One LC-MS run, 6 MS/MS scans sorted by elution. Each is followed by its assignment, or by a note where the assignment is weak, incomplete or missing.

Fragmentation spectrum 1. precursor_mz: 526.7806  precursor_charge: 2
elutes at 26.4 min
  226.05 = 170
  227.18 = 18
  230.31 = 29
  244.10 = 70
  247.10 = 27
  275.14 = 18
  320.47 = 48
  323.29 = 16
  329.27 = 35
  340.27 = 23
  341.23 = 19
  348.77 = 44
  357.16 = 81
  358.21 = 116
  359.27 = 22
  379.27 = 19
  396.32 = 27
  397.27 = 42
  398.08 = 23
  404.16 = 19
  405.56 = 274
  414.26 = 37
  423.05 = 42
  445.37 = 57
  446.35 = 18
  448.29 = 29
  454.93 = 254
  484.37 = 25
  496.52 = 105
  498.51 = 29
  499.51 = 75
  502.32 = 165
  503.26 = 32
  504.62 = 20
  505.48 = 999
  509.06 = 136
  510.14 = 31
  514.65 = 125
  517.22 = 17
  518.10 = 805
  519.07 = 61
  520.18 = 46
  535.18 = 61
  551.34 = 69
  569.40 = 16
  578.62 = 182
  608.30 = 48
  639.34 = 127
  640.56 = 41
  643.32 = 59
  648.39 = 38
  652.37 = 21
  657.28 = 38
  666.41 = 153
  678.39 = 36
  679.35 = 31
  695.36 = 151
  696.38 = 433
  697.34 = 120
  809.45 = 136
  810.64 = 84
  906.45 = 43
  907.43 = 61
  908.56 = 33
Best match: not identified

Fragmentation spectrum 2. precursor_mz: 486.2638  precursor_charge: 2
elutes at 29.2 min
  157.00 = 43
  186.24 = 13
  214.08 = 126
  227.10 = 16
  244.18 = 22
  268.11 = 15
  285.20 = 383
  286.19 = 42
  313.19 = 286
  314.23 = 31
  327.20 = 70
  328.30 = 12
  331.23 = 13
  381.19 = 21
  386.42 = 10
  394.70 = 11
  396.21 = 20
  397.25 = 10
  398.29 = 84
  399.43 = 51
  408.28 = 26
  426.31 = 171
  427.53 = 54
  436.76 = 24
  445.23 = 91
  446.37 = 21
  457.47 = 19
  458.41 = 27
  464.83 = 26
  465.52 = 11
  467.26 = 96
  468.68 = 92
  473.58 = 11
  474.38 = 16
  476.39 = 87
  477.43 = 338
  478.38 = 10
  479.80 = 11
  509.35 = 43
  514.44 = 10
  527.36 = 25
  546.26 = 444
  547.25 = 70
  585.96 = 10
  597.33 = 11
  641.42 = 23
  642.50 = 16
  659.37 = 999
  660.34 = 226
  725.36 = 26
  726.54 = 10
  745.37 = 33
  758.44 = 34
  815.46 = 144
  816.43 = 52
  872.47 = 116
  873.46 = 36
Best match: none found

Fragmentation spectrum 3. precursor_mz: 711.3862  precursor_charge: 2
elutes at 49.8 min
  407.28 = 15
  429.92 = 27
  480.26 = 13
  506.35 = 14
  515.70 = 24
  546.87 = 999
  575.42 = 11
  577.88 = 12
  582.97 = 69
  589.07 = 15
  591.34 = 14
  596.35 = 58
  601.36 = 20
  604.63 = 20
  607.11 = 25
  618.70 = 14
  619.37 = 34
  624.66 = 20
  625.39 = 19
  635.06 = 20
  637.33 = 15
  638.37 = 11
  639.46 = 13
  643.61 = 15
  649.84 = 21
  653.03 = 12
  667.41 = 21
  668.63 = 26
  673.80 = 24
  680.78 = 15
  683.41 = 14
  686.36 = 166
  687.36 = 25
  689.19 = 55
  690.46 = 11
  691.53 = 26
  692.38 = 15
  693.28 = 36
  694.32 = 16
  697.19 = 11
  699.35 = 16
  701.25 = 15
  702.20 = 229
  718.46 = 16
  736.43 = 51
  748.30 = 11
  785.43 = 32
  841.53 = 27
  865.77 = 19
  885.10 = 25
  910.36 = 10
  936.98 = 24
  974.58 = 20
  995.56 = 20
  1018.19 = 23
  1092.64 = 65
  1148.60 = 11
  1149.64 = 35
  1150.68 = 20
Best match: ETVPPLVPGVEER
Probability: 85%
Mods: none
Annotated peaks:
  407.28 = 15 = unassigned
  429.92 = 27 = unassigned
  480.26 = 13 = unassigned
  506.35 = 14 = unassigned
  515.70 = 24 = unassigned
  546.87 = 999 = y(10)++
  575.42 = 11 = unassigned
  577.88 = 12 = unassigned
  582.97 = 69 = unassigned
  589.07 = 15 = unassigned
  591.34 = 14 = unassigned
  596.35 = 58 = y(11)++
  601.36 = 20 = unassigned
  604.63 = 20 = unassigned
  607.11 = 25 = unassigned
  618.70 = 14 = unassigned
  619.37 = 34 = b(6)-H2O
  624.66 = 20 = unassigned
  625.39 = 19 = unassigned
  635.06 = 20 = unassigned
  637.33 = 15 = unassigned
  638.37 = 11 = unassigned
  639.46 = 13 = unassigned
  643.61 = 15 = unassigned
  649.84 = 21 = unassigned
  653.03 = 12 = unassigned
  667.41 = 21 = unassigned
  668.63 = 26 = unassigned
  673.80 = 24 = unassigned
  680.78 = 15 = unassigned
  683.41 = 14 = unassigned
  686.36 = 166 = y(6)
  687.36 = 25 = y(6) iso1
  689.19 = 55 = unassigned
  690.46 = 11 = unassigned
  691.53 = 26 = unassigned
  692.38 = 15 = unassigned
  693.28 = 36 = unassigned
  694.32 = 16 = unassigned
  697.19 = 11 = unassigned
  699.35 = 16 = unassigned
  701.25 = 15 = unassigned
  702.20 = 229 = p-H2O++
  718.46 = 16 = unassigned
  736.43 = 51 = b(7)
  748.30 = 11 = unassigned
  785.43 = 32 = y(7)
  841.53 = 27 = unassigned
  865.77 = 19 = unassigned
  885.10 = 25 = unassigned
  910.36 = 10 = unassigned
  936.98 = 24 = unassigned
  974.58 = 20 = unassigned
  995.56 = 20 = y(9)
  1018.19 = 23 = unassigned
  1092.64 = 65 = y(10)
  1148.60 = 11 = unassigned
  1149.64 = 35 = unassigned
  1150.68 = 20 = unassigned

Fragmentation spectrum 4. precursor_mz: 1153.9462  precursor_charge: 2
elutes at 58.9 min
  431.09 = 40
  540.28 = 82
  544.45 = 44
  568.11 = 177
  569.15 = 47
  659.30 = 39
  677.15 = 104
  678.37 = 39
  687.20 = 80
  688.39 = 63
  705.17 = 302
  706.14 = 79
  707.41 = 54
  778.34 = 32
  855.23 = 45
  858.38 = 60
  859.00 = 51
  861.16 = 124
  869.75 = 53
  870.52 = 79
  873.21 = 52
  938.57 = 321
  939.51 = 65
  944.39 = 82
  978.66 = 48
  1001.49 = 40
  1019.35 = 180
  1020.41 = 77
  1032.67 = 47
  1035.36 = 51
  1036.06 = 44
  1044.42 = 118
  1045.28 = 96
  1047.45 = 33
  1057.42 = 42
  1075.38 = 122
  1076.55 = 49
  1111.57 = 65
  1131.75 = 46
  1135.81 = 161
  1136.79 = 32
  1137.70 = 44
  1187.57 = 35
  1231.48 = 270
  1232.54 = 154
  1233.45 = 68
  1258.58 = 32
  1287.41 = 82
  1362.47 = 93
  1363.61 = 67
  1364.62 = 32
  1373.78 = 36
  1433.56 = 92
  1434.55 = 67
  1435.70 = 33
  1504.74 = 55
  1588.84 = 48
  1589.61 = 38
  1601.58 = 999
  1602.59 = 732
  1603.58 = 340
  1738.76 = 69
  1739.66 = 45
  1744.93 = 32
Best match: no peptide assigned

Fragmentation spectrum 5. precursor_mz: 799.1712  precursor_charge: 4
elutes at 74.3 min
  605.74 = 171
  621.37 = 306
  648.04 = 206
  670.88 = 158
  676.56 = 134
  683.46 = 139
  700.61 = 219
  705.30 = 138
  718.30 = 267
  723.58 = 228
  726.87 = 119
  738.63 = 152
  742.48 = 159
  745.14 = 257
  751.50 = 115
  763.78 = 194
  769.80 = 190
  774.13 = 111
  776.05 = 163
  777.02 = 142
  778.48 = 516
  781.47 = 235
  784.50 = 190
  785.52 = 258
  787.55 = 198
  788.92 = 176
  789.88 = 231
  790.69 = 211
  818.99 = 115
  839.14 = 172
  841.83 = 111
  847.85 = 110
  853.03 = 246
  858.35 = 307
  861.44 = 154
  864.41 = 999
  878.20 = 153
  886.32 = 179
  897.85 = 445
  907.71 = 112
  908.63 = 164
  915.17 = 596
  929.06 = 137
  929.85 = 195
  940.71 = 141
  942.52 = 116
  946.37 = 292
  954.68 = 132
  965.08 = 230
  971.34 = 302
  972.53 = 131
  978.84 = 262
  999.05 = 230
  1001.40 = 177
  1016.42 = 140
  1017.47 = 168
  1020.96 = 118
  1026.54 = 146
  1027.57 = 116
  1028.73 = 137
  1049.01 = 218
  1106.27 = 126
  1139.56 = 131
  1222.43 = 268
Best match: unknown

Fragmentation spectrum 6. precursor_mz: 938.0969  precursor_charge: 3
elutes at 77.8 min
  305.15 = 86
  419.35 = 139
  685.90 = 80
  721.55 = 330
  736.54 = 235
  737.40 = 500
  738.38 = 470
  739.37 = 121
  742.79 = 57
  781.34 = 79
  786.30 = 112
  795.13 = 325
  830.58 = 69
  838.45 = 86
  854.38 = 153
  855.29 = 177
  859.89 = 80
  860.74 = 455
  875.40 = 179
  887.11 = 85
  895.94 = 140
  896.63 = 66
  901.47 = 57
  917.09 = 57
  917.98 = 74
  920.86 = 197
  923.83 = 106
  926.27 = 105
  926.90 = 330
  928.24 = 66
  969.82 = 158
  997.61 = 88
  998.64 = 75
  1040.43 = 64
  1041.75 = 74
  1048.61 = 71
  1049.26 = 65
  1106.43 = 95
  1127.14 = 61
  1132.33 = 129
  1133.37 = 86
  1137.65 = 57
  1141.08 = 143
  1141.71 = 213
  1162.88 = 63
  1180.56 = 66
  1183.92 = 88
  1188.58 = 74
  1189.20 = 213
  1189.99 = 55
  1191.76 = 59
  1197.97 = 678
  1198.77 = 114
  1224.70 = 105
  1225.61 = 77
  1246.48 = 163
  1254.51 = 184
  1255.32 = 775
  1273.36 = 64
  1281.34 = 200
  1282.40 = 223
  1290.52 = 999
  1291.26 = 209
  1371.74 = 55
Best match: unassigned

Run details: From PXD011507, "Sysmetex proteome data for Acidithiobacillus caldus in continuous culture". The biological source of the sample is Acidithiobacillus caldus. The sample was digested using trypsin. Mass spectrometer LTQ Orbitrap Elite, fragmentation CID. Fragment masses are of low resolution, good to about 0.5 m/z.